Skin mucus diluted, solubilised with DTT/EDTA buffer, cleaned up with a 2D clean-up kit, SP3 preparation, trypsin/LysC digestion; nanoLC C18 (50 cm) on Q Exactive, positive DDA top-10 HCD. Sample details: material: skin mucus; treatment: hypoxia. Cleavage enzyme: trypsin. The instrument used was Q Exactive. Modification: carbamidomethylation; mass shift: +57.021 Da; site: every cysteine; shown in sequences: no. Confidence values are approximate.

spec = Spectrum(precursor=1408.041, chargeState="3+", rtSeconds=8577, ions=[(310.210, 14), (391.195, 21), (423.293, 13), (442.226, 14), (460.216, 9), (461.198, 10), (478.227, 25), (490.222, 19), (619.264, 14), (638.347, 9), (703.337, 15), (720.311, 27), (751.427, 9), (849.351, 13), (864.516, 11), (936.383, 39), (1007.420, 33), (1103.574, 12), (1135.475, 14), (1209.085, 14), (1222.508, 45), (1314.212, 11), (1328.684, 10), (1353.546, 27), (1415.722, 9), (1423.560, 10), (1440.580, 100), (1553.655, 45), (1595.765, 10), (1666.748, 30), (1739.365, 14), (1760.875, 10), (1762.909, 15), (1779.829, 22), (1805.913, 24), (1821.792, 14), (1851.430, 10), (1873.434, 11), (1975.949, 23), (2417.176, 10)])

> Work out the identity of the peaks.
mz,ion
490.222,y4
619.264,y5 +E
720.311,y6 +T
849.351,y7 +E
936.383,y8 +S
1007.420,y9 +A
1135.475,y10 +Q
1222.508,y11 +S
1353.546,y12 +M
1440.580,y13 +S
1553.655,y14 +I
1666.748,y15 +L
1779.829,y16 +L
1975.949,y18 +PV
2417.176,y23
1209.085,y23++
391.195,b3 +YNI
478.227,b4 +S
703.337,b6 +PQ
1595.765,b14
1805.913,b16 +PI
1423.560,y13-NH3
460.216,b4-H2O
461.198,b4-NH3
310.210,int(PVL)
423.293,int(PVLL)
442.226,int(PLSGS)

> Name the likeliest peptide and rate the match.
#1 YNISPQPR(+0.98)ETAHLSPIPLSGSPVLLISMSQASETENDNK, 90%

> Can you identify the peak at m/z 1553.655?
You are looking at y14 at m/z 1553.655, which corresponds to the last 14 residues (ISMSQASETENDNK), charge 1+.

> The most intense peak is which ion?
The peak at m/z 1440.580 is y13: the last 13 residues (SMSQASETENDNK), charge 1+.